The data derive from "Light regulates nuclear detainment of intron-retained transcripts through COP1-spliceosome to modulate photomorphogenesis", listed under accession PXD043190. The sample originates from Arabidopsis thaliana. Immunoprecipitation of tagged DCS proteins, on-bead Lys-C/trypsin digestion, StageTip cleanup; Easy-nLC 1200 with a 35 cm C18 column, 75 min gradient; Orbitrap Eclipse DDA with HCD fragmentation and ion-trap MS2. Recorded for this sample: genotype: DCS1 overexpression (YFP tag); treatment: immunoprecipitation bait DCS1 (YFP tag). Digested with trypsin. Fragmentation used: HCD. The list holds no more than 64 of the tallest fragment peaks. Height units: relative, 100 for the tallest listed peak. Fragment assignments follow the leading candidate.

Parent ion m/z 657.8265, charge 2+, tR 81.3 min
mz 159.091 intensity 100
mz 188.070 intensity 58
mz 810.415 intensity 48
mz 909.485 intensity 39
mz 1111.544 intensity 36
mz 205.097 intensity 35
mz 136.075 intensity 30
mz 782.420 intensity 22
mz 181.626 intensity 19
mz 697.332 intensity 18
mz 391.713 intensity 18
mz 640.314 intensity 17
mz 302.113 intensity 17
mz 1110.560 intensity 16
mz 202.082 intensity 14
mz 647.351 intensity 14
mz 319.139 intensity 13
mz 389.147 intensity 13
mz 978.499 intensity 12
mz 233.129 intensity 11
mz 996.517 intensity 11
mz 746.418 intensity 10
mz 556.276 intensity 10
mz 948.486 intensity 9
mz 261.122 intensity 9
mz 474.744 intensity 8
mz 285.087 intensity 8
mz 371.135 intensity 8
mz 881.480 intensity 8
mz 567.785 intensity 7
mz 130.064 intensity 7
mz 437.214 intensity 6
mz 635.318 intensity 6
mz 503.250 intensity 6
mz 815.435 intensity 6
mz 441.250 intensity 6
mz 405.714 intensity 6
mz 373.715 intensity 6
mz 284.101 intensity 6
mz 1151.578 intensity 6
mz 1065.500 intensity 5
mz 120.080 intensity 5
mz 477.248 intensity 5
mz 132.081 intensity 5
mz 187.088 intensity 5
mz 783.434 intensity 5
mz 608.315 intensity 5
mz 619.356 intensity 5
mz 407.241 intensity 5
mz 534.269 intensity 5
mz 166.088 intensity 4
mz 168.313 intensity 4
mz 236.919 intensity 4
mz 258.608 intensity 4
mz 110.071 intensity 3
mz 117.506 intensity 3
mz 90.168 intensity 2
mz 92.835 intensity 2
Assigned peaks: 110.071 is imm. H | 136.075 is imm. Y | 159.091 is imm. W | 187.088 is y1-H2O | 202.082 is int(SN) | 205.097 is y1 | 233.129 is a2 | 261.122 is b2 | 302.113 is y2-NH3 | 319.139 is y2 | 389.147 is y3-NH3 | 405.714 is b7^2 | 407.241 is int(HGIV) | 437.214 is int(IEHG) | 477.248 is int(PIEH) | 503.250 is b4 | 534.269 is int(PIEHG) | 567.785 is y10-NH3^2 | 640.314 is b5 | 647.351 is int(PIEHGI) | 697.332 is b6 | 782.420 is a7 | 810.415 is b7 | 909.485 is b8 | 978.499 is b9-H2O | 996.517 is b9 | 1110.560 is b10 | 1151.578 is y10
Proposed sequence: YPIEHGIVSNW
Conf.: 0.99
Could also be: none
PTMs: none | Calculated monoisotopic mass: 1313.6404 Da | Bonds covered: 9 of 10 | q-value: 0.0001 | Cleavage: one end was not made by the enzyme